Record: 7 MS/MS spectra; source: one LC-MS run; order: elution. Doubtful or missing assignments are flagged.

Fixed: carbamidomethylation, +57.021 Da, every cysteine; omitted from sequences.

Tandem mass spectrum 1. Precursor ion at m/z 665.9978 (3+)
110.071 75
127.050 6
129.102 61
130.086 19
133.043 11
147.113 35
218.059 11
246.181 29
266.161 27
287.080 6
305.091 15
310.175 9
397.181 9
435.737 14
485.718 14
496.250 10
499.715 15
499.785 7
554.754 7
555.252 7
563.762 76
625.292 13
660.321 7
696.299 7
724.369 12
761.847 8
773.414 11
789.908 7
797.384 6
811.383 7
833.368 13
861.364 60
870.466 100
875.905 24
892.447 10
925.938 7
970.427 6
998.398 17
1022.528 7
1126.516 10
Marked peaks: none
Potential peptides: unassigned

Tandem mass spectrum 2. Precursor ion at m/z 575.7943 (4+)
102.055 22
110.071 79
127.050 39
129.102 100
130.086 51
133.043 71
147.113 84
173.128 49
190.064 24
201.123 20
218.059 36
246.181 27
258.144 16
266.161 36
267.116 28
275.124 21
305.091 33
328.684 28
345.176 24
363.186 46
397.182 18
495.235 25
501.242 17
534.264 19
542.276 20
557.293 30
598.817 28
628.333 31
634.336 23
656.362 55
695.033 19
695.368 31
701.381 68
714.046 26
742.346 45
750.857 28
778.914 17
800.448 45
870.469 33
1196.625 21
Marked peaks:
102.055 → imm(E)
110.071 → imm(H)
129.102 → y1-18
130.086 → y1-17
133.043 → a1
147.113 → y1
173.128 → int SL-28
190.064 → a2
201.123 → int SL
218.059 → b2
258.144 → y2-18
266.161 → int HK
275.124 → int HH
305.091 → b3
345.176 → y3-18
363.186 → y3
397.182 → int PGGGQ
598.817 → y12(2+)
628.333 → y18(3+)
695.033 → y20(3+)
695.368 → y20(3+) isotope
701.381 → y6
714.046 → y21(3+)
742.346 → b15-17(2+)
750.857 → b15(2+)
800.448 → y7
1196.625 → y12
Potential peptides:
- CGSLGNIHHKPGGGQVE[Dehydrated]VKSEK | very low, 20%
- CGSLGNIHHKPGGGQVEVKS[Dehydrated]EK | very low, 10%
- CGSLGNIHHKPGGGQVEVKSE[Dehydrated]K | very low, 10%
- none of these | low, 60%
Localization is not certain.

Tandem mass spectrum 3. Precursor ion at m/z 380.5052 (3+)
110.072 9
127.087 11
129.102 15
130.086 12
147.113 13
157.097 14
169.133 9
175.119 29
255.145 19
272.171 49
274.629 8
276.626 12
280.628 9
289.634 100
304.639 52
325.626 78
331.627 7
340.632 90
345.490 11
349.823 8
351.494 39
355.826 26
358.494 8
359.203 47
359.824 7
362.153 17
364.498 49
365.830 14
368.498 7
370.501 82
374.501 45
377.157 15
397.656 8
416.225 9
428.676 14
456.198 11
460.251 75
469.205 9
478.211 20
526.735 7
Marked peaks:
157.097 → a2
175.119 → y1
255.145 → y2-17
272.171 → y2
351.494 → y10(3+)
359.203 → y3
374.501 → p-18(3+)
428.676 → y8(2+)
460.251 → y4
469.205 → y9-18(2+)
478.211 → y9(2+)
526.735 → y10(2+)
Potential peptides:
- SPVVSGDTSPR, carrying a calcium ion in place of two protons (+37.947 Da) at an undetermined site | fairly high, 90%
Protein: Microtubule-associated protein tau (MAPT, P10636) | Protein positions: 713-723

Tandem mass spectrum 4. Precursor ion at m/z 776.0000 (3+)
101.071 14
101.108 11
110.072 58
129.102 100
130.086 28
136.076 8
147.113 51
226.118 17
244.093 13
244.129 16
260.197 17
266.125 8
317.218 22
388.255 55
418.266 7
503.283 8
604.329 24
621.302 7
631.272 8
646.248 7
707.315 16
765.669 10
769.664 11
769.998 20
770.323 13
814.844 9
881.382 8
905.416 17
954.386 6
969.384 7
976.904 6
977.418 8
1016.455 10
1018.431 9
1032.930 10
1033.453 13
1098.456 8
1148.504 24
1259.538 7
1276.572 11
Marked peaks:
101.108 → imm(K)
129.102 → y1-18
130.086 → y1-17
136.076 → imm(Y)
147.113 → y1
260.197 → y2
317.218 → y3
769.998 → p-18(3+)
770.323 → p-17(3+)
Potential peptides:
- ERMY[Phospho]SYDDTDIGLEPGSGLK | very low, 15%
- EMEEPFEKQQIGS[Phospho]SAM[Oxidation]PYK via the M+1 peak | very low, 10%
- none of these | medium, 75%
Another sequence also explains some of the peaks.

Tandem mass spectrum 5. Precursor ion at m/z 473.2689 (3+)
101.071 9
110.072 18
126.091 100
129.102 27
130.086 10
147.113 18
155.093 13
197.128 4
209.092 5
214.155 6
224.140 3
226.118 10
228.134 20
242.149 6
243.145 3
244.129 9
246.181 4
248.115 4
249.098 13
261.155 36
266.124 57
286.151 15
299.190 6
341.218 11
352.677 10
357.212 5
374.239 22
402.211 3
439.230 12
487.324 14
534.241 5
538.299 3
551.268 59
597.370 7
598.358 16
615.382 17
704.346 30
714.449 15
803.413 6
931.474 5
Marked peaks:
101.071 → imm(Q)
110.072 → imm(H)
126.091 → imm(K(ac)-17)
129.102 → y1-18
130.086 → y1-17
147.113 → y1
214.155 → int QI-28
226.118 → int QP
228.134 → int GK[Acetyl]
242.149 → int QI
243.145 → y2-18
244.129 → y2-17
248.115 → b2-18
249.098 → b2-17
261.155 → y2
266.124 → b2
341.218 → int VQI
352.677 → b7(2+)
357.212 → y3-17
374.239 → y3
402.211 → b8(2+)
439.230 → int PGGGK[Acetyl]
487.324 → y4
534.241 → b6
538.299 → int PGGGK[Acetyl]V
598.358 → y5-17
615.382 → y5
704.346 → b7
714.449 → y6
803.413 → b8
931.474 → b9
Potential peptides:
- HQPGGGK[Acetyl]VQIINK | fairly high, 90%
Intensity explained: 82% | Cleavages seen: 8 of 12 | Protein: Microtubule-associated protein tau (MAPT, P10636) | Protein positions: 585-597

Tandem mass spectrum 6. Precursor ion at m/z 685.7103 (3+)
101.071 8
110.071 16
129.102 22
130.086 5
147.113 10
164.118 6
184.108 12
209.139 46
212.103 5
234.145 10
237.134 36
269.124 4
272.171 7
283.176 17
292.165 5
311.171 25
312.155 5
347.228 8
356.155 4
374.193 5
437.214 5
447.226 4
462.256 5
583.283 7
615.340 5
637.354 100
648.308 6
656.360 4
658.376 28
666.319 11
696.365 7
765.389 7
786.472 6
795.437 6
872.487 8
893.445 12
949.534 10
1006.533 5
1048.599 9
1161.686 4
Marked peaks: none
Potential peptides: unassigned

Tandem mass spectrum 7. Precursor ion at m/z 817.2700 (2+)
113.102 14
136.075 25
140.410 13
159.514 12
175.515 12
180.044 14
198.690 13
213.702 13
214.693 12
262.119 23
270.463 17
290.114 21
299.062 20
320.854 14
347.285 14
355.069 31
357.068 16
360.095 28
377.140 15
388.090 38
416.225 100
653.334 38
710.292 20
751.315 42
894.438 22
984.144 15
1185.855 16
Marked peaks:
136.075 → imm(Y)
290.114 → b3-98
360.095 → a3
377.140 → b4-98
388.090 → b3
416.225 → y4
653.334 → y7-98
751.315 → y7
894.438 → y10-98
Potential peptides:
- S[Phospho]GYSS[Phospho]PGSPGT[Phospho]PGSR | low, 40%
- SGY[Phospho]SS[Phospho]PGSPGT[Phospho]PGSR | very low, 20%
- SGYS[Phospho]S[Phospho]PGSPGT[Phospho]PGSR | very low, 15%
- SGY[Phospho]S[Phospho]SPGSPGT[Phospho]PGSR | very low, 5%
- none of these | very low, 20%
Localization is not certain.

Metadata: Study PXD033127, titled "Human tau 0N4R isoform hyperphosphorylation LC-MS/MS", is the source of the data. Species of origin: Homo sapiens. Sample conditions: material: recombinant tau 0N4R protein; genotype: wild type tau; treatment: PKA then GSK-3beta phosphorylation. Proteins were digested with trypsin. MS instrument: Q Exactive.